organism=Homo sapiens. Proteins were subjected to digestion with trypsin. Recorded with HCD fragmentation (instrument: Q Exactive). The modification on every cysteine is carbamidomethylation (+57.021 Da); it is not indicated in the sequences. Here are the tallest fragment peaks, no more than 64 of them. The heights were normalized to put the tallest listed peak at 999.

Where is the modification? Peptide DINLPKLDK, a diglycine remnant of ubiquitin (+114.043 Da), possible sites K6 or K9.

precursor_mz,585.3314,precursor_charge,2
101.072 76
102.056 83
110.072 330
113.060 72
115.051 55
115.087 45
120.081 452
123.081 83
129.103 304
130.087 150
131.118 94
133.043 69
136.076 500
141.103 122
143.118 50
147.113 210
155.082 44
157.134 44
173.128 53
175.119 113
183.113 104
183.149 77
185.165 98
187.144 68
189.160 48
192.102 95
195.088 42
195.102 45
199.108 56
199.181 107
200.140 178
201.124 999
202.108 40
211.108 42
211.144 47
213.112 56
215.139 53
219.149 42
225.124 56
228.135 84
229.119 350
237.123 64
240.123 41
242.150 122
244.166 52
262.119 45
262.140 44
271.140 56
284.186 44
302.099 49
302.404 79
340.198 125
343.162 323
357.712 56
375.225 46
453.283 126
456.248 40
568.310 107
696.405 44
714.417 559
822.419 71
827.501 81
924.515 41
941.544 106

DINLPK(gg)LDK, with K6 as the site. y1 at 147.113, y2 at 262.140 and y3 at 375.225 will fit K6 but will not fit K9.

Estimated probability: 99%
Fragment matches:
a2	201.124
y5	714.417
b2	229.119
b3	343.162
y1-H2O	129.103
y1	147.113
y1-NH3	130.087
LPK(gg) internal	453.283
PK(gg)LD internal	568.310
y7	941.544
y6	827.501
y5²⁺	357.712
y3	375.225
y5-H2O	696.405
y2	262.140
b2-H2O	211.108
y7-NH3	924.515
b4	456.248